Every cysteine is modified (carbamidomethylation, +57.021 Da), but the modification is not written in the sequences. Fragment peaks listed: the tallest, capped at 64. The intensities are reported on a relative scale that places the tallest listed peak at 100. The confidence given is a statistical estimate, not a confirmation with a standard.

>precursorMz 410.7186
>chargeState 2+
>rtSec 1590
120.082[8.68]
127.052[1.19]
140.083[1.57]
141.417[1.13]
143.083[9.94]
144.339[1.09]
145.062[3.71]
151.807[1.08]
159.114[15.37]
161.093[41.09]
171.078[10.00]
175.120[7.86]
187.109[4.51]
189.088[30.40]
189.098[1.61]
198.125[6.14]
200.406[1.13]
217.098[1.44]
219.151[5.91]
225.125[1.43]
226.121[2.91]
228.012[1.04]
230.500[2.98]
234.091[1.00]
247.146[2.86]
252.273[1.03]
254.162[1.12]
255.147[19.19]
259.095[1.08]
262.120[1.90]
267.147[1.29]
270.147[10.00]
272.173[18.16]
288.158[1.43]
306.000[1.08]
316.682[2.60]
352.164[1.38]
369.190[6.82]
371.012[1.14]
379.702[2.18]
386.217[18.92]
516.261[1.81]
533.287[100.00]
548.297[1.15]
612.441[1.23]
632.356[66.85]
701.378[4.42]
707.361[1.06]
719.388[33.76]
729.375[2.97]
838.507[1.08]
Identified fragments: 175.120 is y1 +R, 272.173 is y2 +P, 386.217 is y3 +N, 533.287 is y4 +F, 267.147 is y4²⁺, 632.356 is y5 +V, 316.682 is y5²⁺, 719.388 is y6 +S, 189.088 is b2 +TS, 288.158 is b3 +V, 254.162 is y2-H2O, 255.147 is y2-NH3, 369.190 is y3-NH3, 516.261 is y4-NH3, 701.378 is y6-H2O, 171.078 is b2-H2O, 270.147 is b3-H2O, 161.093 is a2, 159.114 is internal SV-CO, 187.109 is internal SV, 219.151 is internal VF-CO, 247.146 is internal VF, 262.120 is internal FN, 120.082 is immonium F
Rank 1: TSVFNPR (confidence 99%)
Mods: none | Elemental formula: C36H57N11O11 | Monoisotopic mass: 819.4239 Da | Error: -1.5 ppm | Matched intensity: 88% | Bonds covered: 6 of 6 | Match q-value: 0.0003 | Observed mass: 819.423 Da | Specificity: one end was not made by the enzyme | Residues the ladder does not order: none

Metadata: Digestion of the proteins employed trypsin. Peptides were fragmented with HCD and the spectra were recorded on Orbitrap Exploris 480.